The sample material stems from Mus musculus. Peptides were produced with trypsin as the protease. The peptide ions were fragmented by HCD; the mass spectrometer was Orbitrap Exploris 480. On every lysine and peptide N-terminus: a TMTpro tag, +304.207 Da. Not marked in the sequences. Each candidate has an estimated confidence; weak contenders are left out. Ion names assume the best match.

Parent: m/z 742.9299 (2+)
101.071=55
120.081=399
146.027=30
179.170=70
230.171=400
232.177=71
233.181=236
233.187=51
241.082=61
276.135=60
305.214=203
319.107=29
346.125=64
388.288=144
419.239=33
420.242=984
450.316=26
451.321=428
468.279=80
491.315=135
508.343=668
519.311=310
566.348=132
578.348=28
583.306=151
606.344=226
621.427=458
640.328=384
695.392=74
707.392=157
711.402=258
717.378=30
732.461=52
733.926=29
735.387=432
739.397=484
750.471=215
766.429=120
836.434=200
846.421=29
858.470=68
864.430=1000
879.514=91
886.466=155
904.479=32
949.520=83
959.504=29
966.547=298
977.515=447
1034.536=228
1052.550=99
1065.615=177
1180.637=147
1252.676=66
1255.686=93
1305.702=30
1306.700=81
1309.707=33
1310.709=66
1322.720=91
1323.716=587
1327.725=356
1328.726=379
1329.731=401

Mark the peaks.
451.321 → y1
508.343 → y2
621.427 → y3
750.471 → y4
879.514 → y5
966.547 → y6
1065.615 → y7
420.242 → b1
519.311 → b2
606.344 → b3
735.387 → b4
864.430 → b5
977.515 → b6
1034.536 → b7
732.461 → y4-H2O
949.520 → y6-NH3
717.378 → b4-H2O
846.421 → b5-H2O
959.504 → b6-H2O
491.315 → a2
578.348 → a3
707.392 → a4
836.434 → a5
733.926 → p-H2O^2+
346.125 → int(SEE)
305.214 → cleaved tag

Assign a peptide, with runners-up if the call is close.
DVSEELGK
Certainty: very strong
Runners-up: none

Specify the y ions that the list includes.
y1, y2, y3, y4, y5, y6 and y7.

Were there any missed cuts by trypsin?
None.